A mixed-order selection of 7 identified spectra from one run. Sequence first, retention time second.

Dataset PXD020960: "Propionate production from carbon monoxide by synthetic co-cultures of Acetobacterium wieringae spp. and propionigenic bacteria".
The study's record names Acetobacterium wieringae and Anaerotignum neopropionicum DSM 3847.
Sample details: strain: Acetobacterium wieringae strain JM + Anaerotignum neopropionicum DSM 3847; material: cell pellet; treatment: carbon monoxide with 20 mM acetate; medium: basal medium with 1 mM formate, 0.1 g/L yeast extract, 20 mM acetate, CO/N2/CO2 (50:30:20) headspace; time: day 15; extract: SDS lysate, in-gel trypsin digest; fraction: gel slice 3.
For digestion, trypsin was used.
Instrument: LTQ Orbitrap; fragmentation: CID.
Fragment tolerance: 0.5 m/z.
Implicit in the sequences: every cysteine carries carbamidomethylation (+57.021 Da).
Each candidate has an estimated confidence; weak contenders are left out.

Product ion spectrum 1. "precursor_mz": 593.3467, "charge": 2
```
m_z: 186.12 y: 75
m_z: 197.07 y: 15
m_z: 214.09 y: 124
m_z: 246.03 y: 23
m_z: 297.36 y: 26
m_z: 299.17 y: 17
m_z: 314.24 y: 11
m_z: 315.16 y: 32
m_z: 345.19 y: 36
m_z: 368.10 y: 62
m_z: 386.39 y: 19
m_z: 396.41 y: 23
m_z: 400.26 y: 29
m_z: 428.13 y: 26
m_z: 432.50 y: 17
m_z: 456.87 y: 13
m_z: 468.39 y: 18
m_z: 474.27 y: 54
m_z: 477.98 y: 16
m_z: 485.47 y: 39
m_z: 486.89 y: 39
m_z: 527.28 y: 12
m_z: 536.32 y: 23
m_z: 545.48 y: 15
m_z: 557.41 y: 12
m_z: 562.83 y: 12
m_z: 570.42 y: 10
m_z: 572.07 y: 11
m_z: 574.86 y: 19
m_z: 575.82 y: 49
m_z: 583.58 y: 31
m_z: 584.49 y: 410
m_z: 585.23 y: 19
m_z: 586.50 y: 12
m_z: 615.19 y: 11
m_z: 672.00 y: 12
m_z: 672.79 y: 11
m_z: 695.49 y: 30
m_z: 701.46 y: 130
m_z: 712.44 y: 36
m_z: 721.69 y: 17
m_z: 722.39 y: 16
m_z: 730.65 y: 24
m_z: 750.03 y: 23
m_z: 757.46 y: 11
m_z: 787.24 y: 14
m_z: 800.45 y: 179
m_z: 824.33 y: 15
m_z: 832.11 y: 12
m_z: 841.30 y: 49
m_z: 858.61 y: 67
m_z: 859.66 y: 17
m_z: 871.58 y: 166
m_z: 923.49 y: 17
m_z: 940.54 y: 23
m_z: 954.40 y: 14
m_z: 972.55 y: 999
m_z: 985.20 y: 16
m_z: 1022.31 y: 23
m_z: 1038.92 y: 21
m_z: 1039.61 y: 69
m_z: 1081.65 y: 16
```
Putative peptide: NVTAVNLEVVK (confident, 99%)
Peak identities:
a2 186.12
b2 214.09
y2 246.03
b3 315.16
y3 345.19
b4-H2O 368.10
y4 474.27
y9 2+ 486.89
y10 2+ 536.32
precursor-H2O 2+ 584.49
b7-NH3 695.49
y6 701.46
b7 712.44
y7 800.45
b8 841.30
y8 871.58
b9 940.54
y9 972.55
b10 1039.61
Elution time: 29.1 minutes

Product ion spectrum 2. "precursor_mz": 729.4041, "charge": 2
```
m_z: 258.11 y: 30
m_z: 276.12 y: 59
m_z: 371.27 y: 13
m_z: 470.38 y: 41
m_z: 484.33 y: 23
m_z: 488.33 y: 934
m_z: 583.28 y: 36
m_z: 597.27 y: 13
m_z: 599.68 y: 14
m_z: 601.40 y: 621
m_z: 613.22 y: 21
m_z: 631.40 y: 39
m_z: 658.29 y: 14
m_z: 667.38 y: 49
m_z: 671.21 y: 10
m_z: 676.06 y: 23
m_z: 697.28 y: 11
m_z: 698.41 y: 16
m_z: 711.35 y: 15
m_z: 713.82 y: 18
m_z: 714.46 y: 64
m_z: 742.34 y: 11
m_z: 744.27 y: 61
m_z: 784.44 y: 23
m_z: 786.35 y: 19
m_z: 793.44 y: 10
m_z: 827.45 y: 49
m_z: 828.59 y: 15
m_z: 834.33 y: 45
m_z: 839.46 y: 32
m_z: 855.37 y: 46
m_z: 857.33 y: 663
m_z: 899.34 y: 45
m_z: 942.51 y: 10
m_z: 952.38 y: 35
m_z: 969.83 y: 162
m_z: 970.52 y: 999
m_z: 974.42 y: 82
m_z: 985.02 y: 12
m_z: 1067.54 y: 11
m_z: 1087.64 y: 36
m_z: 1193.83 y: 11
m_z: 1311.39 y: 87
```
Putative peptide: AADIIM(ox)ILLPDEK (confident, 99%)
Peak identities:
y2 276.12
y4-H2O 470.38
b5 484.33
y4 488.33
y5-H2O 583.28
y5 601.40
b6-H2O 613.22
b6 631.40
y6 714.46
b7 744.27
y7 827.45
y7 M+1 828.59
b8-H2O 839.46
b8 857.33
b9-H2O 952.38
b9 970.52
y8 974.42
y9 1087.64
b12 1311.39
Elution time: 49.2 minutes

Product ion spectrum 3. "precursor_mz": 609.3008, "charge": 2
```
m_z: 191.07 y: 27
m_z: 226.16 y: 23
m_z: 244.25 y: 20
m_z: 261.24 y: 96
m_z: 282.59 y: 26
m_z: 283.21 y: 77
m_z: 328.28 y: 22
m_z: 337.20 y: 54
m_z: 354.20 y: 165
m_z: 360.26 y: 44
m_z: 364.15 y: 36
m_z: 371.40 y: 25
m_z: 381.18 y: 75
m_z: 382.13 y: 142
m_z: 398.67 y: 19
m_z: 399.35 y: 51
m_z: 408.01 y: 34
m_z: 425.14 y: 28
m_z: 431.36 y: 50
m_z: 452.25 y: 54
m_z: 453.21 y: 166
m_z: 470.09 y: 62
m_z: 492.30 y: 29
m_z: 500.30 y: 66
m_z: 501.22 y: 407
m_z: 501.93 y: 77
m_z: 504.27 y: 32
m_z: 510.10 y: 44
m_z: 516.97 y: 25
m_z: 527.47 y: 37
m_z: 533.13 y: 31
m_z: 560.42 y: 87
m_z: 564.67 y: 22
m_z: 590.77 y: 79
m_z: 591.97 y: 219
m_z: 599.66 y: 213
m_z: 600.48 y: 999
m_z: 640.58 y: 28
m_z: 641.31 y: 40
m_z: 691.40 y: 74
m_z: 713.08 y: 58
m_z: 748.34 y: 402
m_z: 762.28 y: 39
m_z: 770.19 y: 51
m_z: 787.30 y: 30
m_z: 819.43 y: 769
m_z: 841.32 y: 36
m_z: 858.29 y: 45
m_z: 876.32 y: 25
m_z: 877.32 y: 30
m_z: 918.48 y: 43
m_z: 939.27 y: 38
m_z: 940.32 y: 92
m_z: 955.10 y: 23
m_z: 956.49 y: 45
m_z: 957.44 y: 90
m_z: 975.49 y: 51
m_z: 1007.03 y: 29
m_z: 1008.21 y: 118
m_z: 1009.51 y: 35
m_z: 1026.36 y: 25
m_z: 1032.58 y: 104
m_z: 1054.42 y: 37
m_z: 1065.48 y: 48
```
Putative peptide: ANGGVAGMEAVNK (confident, 98%)
Peak identities:
b3-NH3 226.16
y2-NH3 244.25
y2 261.24
b4-NH3 283.21
y3 360.26
b5-H2O 381.18
b5-NH3 382.13
b5 399.35
y4 431.36
b6-H2O 452.25
b6-NH3 453.21
y5 560.42
precursor-H2O 2+ 600.48
b8-NH3 641.31
y6 691.40
y7 748.34
b9 787.30
y8 819.43
b10-NH3 841.32
y9 918.48
b11-NH3 940.32
b11 957.44
y10 975.49
y11 1032.58
b12-NH3 1054.42
Elution time: 18.3 minutes

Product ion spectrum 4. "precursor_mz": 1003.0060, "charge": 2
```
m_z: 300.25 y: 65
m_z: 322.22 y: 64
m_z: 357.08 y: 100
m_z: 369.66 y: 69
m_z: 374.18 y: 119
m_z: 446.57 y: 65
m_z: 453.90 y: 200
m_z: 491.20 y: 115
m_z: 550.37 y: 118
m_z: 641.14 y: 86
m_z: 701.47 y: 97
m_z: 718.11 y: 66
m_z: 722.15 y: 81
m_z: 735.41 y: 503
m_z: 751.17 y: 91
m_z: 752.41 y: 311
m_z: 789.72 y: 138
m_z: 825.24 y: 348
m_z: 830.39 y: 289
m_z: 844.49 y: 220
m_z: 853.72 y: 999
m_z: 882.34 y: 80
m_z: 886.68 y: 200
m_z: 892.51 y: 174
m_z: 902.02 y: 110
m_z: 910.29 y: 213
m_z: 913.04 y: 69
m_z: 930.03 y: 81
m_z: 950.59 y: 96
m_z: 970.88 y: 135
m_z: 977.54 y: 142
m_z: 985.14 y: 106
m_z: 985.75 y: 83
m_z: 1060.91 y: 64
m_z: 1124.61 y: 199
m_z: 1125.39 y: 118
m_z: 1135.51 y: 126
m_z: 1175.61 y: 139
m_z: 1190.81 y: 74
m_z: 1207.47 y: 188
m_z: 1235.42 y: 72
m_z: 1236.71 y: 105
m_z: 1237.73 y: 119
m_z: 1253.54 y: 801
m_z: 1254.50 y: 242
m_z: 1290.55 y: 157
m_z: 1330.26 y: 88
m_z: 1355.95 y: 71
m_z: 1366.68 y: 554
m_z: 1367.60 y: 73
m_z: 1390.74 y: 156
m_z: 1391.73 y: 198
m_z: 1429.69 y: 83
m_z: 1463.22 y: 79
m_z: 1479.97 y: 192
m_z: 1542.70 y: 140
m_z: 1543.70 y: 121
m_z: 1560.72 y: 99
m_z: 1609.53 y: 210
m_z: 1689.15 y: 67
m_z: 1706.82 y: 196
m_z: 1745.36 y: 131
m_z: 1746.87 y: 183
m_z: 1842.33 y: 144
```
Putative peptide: GQNPELIEM(ox)FNTGLANLK (confident, 99%)
Peak identities:
b3 300.25
y3-NH3 357.08
y3 374.18
b7-NH3 735.41
b7 752.41
y8 830.39
y15 2+ 853.72
y9 977.54
y10 1124.61
b10 1175.61
y11-H2O 1235.42
y11 1253.54
y11 M+1 1254.50
y12 1366.68
y12 M+1 1367.60
b12 1390.74
b13-H2O 1429.69
y13 1479.97
b14-H2O 1542.70
b14 1560.72
Elution time: 43.0 minutes

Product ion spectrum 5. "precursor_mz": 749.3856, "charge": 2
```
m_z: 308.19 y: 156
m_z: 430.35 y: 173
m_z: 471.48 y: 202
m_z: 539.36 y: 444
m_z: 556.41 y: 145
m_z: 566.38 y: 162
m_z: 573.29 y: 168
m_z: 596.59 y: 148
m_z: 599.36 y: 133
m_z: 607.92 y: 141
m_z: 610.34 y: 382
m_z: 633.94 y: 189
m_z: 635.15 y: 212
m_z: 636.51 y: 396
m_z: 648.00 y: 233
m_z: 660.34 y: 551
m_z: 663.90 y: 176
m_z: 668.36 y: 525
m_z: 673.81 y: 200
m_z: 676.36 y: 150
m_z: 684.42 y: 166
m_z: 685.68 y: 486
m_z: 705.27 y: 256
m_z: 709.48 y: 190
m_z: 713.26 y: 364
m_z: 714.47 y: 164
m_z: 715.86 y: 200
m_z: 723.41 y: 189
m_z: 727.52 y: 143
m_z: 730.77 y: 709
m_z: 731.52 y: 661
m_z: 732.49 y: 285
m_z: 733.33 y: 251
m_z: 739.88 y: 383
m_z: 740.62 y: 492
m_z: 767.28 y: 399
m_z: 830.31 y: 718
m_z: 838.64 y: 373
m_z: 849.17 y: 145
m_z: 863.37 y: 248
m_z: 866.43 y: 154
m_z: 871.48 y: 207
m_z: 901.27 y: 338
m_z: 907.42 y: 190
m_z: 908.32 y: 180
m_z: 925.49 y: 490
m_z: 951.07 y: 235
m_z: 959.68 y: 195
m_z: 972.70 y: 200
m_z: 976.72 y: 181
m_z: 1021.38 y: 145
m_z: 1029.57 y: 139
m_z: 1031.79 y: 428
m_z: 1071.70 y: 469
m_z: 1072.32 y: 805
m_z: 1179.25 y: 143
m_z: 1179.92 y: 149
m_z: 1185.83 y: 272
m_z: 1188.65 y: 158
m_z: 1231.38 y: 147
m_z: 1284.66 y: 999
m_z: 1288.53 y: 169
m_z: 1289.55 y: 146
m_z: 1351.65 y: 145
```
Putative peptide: NVVLFSAVEDNYK (confident, 99%)
Peak identities:
y4 539.36
b5-NH3 556.41
b5 573.29
b6 660.34
y5 668.36
precursor-H2O 2+ 740.62
y6 767.28
b8 830.31
y7 838.64
y8-H2O 907.42
y8 925.49
b9 959.68
y9 1072.32
y10 1185.83
b11 1188.65
y11 1284.66
b12 1351.65
Elution time: 38.5 minutes

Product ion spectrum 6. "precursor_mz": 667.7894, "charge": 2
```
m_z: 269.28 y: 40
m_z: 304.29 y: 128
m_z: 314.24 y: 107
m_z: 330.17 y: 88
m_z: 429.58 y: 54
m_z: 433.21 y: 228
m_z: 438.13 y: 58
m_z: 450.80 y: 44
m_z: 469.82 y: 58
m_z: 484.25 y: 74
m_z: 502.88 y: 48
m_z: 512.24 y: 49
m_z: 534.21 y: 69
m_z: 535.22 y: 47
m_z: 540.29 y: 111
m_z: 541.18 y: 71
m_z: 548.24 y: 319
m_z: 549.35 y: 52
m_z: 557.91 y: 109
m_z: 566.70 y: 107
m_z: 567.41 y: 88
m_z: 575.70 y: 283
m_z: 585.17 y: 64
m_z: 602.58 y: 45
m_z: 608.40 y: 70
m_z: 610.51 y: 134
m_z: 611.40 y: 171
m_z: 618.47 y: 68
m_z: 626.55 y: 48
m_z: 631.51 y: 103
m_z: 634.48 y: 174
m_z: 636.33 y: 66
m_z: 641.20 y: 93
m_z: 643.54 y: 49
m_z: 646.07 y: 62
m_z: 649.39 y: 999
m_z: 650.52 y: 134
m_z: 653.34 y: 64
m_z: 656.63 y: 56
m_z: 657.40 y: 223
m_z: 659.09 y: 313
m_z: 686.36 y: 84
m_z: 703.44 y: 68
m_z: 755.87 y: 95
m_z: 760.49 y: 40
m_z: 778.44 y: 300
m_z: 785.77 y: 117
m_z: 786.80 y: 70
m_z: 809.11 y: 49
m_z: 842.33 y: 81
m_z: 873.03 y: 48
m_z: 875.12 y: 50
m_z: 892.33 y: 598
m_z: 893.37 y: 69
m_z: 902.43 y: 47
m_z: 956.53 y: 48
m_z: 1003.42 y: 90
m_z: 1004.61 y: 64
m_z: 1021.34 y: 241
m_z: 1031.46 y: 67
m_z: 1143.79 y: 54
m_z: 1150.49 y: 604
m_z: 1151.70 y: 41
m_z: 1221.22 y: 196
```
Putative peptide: IAEENETDEER (confident, 99%)
Peak identities:
y2 304.29
b3 314.24
y3 433.21
b5-NH3 540.29
y4 548.24
y4 M+1 549.35
y9 2+ 575.70
y10 2+ 611.40
y5 649.39
y5 M+1 650.52
precursor-H2O 2+ 659.09
b6 686.36
y6 778.44
y7 892.33
y7 M+1 893.37
b8 902.43
y8-H2O or a9 1003.42
y8 1021.34
b9 1031.46
y9 1150.49
Elution time: 11.7 minutes

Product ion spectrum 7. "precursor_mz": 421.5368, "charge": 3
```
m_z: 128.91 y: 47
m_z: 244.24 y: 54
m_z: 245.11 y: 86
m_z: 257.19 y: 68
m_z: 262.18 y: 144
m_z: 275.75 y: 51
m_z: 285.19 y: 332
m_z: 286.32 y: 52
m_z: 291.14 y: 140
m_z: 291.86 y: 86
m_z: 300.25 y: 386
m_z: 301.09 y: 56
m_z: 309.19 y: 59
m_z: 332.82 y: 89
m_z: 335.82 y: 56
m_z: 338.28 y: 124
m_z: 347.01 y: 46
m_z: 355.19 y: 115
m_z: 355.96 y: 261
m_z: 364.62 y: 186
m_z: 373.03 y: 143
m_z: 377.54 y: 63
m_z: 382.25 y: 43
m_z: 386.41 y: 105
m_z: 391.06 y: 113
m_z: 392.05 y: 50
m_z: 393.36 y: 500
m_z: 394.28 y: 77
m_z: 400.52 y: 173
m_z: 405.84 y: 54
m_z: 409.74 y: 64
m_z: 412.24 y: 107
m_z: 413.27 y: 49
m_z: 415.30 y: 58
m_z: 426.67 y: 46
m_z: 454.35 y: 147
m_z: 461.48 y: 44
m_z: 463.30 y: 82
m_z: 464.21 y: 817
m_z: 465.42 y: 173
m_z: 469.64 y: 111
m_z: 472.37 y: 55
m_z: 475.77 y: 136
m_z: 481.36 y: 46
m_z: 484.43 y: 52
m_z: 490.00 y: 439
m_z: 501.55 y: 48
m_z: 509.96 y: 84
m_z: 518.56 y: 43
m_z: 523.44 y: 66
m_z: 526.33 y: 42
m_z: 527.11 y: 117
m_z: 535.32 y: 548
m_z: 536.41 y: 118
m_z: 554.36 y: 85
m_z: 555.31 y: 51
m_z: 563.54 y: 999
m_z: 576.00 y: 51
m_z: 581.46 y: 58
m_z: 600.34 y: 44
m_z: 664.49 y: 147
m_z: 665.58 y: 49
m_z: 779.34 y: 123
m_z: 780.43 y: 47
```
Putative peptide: HFAKDEAAMSR (confident, 99%)
Peak identities:
y2-H2O 244.24
a2 257.19
y2 262.18
b2 285.19
b5-H2O 2+ or b8 3+ 291.14
b5 2+ 300.25
y6 2+ 332.82
b3-H2O 338.28
b6 2+ 364.62
y3 393.36
y3 M+1 394.28
b7 2+ 400.52
y8 2+ 454.35
y4 464.21
b4 484.43
y9 2+ 490.00
y5 535.32
y5 M+1 536.41
y10-H2O 2+ 554.36
y10 2+ 563.54
y6 664.49
y6 M+1 665.58
y7 779.34
y7 M+1 780.43
Elution time: 12.0 minutes